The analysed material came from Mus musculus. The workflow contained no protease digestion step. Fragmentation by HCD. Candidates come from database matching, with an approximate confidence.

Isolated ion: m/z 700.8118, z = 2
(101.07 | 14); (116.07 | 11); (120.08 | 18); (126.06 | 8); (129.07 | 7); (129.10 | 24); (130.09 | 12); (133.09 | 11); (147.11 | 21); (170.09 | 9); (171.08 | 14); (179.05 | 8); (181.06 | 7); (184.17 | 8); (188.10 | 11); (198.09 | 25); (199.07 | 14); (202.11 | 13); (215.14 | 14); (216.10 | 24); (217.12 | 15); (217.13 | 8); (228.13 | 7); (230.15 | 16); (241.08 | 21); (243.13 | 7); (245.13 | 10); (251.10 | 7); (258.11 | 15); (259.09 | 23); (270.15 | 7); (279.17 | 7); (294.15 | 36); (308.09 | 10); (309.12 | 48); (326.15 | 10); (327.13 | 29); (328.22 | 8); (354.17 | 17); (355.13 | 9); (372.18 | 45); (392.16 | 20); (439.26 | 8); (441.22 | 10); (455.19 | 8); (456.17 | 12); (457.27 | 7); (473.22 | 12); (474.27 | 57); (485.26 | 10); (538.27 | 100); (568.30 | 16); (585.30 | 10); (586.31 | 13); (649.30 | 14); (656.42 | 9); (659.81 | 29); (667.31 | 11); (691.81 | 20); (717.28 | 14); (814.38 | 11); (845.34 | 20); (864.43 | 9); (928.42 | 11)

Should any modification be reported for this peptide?
Yes, this peptide carries oxidation on M10.

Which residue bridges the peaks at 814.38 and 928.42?
Observed difference: 114.04. Matching residue: asparagine (N). Residue mass: 114.04.

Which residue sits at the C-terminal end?
K (lysine).

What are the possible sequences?
QSQENFEPFM[Oxidation]K, probability 0.99

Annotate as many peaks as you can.
  101.07 a1
  120.08 F immonium
  129.10 y1-H2O
  130.09 y1-NH3
  147.11 y1
  188.10 a2
  198.09 b2-H2O
  199.07 b2-NH3
  216.10 b2
  217.13 PF-CO internal
  230.15 y2-CH4SO
  245.13 PF internal
  258.11 QE internal
  294.15 y2
  326.15 b3-H2O
  327.13 b3-NH3
  392.16 PFM[Oxidation] internal
  441.22 y3
  455.19 b4-H2O
  456.17 b4-NH3
  474.27 y4-CH4SO
  538.27 y4
  649.30 y5-H2O
  667.31 y5
  691.81 p-H2O^2
  717.28 b6-NH3
  814.38 y6
  845.34 b7-H2O
  864.43 y7-CH4SO
  928.42 y7

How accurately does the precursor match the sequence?
By calculation the m/z is 700.8112, which means an error of +0.9 ppm.

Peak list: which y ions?
y1, y2, y3, y4, y5, y6 and y7.

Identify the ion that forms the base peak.
The ion y4 accounts for m/z 538.27: the last 4 residues (PFMK), charge 1+.